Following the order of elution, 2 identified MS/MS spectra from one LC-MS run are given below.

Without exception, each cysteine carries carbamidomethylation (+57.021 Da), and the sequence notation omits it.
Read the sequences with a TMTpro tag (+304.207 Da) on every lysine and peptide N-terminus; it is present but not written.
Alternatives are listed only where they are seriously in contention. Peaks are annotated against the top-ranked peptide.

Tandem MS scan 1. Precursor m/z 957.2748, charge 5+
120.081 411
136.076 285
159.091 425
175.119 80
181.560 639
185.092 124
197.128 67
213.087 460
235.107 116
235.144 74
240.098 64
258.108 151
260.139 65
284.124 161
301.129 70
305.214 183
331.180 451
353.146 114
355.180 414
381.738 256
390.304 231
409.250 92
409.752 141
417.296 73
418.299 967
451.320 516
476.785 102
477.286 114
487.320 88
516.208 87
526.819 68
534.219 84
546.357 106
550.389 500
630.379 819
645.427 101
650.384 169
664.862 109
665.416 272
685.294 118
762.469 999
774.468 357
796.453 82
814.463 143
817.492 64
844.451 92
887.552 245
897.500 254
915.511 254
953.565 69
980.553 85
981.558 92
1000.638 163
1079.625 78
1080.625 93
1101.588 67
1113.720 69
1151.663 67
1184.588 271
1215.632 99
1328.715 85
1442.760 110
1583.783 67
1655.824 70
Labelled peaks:
| m/z | ion |
|---|---|
| 451.320 | y1 +K |
| 550.389 | y2 +V |
| 665.416 | y3 +D |
| 762.469 | y4 +P |
| 381.738 | y4++ |
| 418.299 | b1 +I |
| 630.379 | b3 +PD |
| 814.463 | b5 +PS |
| 915.511 | b6 +T |
| 1101.588 | b7 +W |
| 1215.632 | b8 +N |
| 1328.715 | b9 +L |
| 1442.760 | b10 +N |
| 796.453 | b5-H2O |
| 897.500 | b6-H2O |
| 390.304 | a1 |
| 185.092 | internal PS |
| 213.087 | internal PD |
| 284.124 | internal PDA |
| 301.129 | internal WN |
| 534.219 | internal PDASY |
| 120.081 | imm. F |
| 136.076 | imm. Y |
| 159.091 | imm. W |
| 305.214 | whole tag |
ID: IPDPSTWNLNPDASYVYYCANETVHGVEFDFIPDVK with an M+1 precursor [highly likely]
Modified residues: only the fixed ones | Protein: Phosphoserine aminotransferase (PSAT1, Q9Y617) | Order not shown by the fragments: P2-D3, P4-S5, P11-I32

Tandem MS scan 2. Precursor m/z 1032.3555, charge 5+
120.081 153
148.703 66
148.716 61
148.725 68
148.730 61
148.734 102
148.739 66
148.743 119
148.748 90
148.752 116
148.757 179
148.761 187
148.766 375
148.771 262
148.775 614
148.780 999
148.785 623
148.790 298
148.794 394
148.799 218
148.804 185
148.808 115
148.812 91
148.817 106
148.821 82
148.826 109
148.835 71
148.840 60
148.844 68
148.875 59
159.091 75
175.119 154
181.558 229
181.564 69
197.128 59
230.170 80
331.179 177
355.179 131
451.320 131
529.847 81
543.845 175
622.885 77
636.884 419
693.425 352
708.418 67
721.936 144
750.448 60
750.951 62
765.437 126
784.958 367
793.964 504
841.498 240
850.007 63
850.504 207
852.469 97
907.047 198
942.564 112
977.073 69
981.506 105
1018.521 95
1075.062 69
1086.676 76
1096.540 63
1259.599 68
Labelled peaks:
| m/z | ion |
|---|---|
| 175.119 | y1 +R |
| 708.418 | y6 |
| 765.437 | y7 +G |
| 852.469 | y8 +S |
| 981.506 | y9 +E |
| 1096.540 | y10 +D |
| 1259.599 | y11 +Y |
| 1018.521 | y15++ |
| 1075.062 | y16++ +I |
| 1086.676 | b4 |
| 543.845 | b4++ |
| 636.884 | b5++ +W |
| 693.425 | b6++ +I |
| 721.936 | b7++ +G |
| 750.448 | b8++ +G |
| 793.964 | b9++ +S |
| 850.504 | b10++ +I |
| 907.047 | b11++ +L |
| 942.564 | b12++ +A |
| 784.958 | b9-H2O++ |
| 841.498 | b10-H2O++ |
| 977.073 | b13-H2O++ |
| 120.081 | imm. F |
| 159.091 | imm. W |
| 750.951 | b8++ M+1 |
ID: KYSVWIGGSILASLSTFQQM(+15.99)WISKQEYDESGPSIVHR with an M+1 precursor [highly likely]
Modified residues: oxidation on M20 | Order not shown by the fragments: K1-V4, S13-W21, S23-E26, P32-H36

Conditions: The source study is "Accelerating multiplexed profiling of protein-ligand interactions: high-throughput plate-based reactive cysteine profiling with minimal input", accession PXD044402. Organism of origin: Homo sapiens. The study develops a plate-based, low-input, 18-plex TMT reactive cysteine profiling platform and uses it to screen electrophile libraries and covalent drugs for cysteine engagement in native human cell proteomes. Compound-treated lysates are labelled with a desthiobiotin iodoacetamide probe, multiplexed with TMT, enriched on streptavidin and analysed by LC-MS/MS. Conditions of this sample: strain: HEK293T; material: cell lysate; extract: DBIA-labelled cysteine peptides, streptavidin enrichment. Digestion enzyme: trypsin. Fragmentation: HCD; instrument: Orbitrap Eclipse.